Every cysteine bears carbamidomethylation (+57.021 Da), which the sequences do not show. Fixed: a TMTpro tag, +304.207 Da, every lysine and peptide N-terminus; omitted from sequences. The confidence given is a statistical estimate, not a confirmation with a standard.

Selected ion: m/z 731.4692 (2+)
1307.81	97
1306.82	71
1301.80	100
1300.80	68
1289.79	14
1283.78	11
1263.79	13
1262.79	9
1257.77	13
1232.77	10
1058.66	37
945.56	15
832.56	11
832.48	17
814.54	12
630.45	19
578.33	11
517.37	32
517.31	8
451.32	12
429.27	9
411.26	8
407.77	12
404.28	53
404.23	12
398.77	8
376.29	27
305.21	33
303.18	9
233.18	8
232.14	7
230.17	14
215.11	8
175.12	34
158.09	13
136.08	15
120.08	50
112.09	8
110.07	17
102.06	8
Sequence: VLITTLITAGR
Probability: 99%
PTMs: only the fixed ones
Chemical formula: C60[13C]7H121N15[15N]2O18
Theoretical neutral mass: 1460.9251 Da
Precursor error: -0.9 ppm
Share of listed intensity explained: 34%
Cleavages seen: 8 of 10
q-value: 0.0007
Source protein: Helicase MOV-10 (MOV10, Q9HCE1)
Location: 618-628
Protein's organism: Homo sapiens
Order not shown by the fragments: T4-L6
Marked peaks:
- y1, 175.12
- y2, 232.14
- y3, 303.18
- y4, 404.23
- y5, 517.31
- y10, 1058.66
- b1, 404.28
- b2, 517.37
- b3, 630.45
- y1-NH3, 158.09
- y2-NH3, 215.11
- b5-H2O, 814.54
- a1, 376.29
- internal LITT, 429.27
- imm(R-NH3), 112.09
- whole tag, 305.21

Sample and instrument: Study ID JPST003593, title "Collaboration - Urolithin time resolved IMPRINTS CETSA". Origin (species): Homo sapiens. Digestion protease: trypsin. Fragmentation was carried out by HCD, with Q Exactive as the instrument.